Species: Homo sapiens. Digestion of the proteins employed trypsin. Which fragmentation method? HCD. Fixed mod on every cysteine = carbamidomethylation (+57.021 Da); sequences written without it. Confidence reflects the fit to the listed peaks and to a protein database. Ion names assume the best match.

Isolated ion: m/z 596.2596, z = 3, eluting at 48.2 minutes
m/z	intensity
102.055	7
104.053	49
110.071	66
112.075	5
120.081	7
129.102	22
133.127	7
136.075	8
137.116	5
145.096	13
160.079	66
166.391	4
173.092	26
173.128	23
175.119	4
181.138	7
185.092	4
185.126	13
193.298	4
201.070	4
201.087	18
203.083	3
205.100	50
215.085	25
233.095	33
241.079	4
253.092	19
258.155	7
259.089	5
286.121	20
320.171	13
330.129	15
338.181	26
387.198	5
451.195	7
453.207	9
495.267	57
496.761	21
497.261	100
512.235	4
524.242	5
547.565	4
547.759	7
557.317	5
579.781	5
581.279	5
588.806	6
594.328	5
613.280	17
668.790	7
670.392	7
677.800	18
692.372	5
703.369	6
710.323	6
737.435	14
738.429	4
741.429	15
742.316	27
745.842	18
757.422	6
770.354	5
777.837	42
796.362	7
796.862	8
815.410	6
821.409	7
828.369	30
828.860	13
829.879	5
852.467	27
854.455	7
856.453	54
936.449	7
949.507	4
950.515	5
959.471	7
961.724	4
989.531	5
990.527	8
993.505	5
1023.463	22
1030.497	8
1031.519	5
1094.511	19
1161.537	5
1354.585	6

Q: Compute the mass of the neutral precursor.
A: 1785.757 Da; that is (m/z − 1.00728) times 3.

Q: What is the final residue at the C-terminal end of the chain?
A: R, arginine.

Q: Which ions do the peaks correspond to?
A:
| m/z | ion |
|---|---|
| 175.12 | y1 +R |
| 451.20 | y3 +EM[Oxidation] |
| 692.37 | y5 +LK |
| 821.41 | y6 +E |
| 936.45 | y7 +D |
| 1023.46 | y8 +S |
| 512.24 | y8++ |
| 1094.51 | y9 +A |
| 547.76 | y9++ |
| 613.28 | y10++ +M |
| 1354.59 | y11 +E |
| 677.80 | y11++ |
| 742.32 | y12++ +E |
| 777.84 | y13++ +A |
| 828.37 | y14++ +T |
| 233.10 | b2 +MT |
| 668.79 | b12++ |
| 258.16 | y2-CH4SO |
| 387.20 | y3-CH4SO |
| 338.18 | y5-NH3++ |
| 757.42 | y6-CH4SO |
| 959.47 | y8-CH4SO |
| 581.28 | y10-CH4SO++ |
| 710.32 | y12-CH4SO++ |
| 745.84 | y13-CH4SO++ |
| 796.36 | y14-CH4SO++ |
| 215.09 | b2-H2O |
| 286.12 | b3-H2O |
| 205.10 | a2 |
| 330.13 | AEE internal |
| 102.06 | imm(E) |
| 104.05 | imm(M) |
| 796.86 | y14-CH4SO++ isotope |

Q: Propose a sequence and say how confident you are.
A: MTAEEMASDELKEM[Oxidation]R
Conf.: 99%

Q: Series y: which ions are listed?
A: y1, y3, y5, y6, y7, y8, y9, y10, y11, y12, y13 and y14.

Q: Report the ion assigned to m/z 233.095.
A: The signal at m/z 233.095 corresponds to b2, namely the first 2 residues (MT), charge 1+.